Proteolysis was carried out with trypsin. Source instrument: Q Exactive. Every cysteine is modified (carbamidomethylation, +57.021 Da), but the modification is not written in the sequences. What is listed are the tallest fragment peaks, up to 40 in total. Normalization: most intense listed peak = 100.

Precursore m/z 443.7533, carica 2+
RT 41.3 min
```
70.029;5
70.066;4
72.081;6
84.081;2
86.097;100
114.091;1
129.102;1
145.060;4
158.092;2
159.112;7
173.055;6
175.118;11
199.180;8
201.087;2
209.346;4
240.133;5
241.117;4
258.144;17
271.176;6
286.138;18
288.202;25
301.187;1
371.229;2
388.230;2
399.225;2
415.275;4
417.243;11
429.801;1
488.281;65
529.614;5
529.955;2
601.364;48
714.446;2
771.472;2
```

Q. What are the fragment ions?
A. 86.097: immonium L/I, 145.060: a_1, 158.092: y_1-NH3, 173.055: b_1, 175.118: y_1, 201.087: internal-AE, 258.144: a_2, 271.176: y_2-NH3, 286.138: b_2, 288.202: y_2, 301.187: y_5++, 371.229: a_3, 399.225: b_3, 417.243: y_3, 488.281: y_4, 601.364: y_5, 714.446: y_6

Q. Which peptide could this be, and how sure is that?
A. (carb)-ELLAEIR
Est. probability: 85%
Lower-ranked matches: n/a

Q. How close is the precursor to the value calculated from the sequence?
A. Taking 443.7533 as the calculated m/z, the error equals +0.1 ppm.

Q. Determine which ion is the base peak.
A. The ion at m/z 86.097 is immonium L/I, corresponding to the immonium ion of leucine or isoleucine.

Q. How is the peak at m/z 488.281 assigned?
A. The signal at m/z 488.281 is annotated y_4: the last 4 residues (AEIR), charge 1+.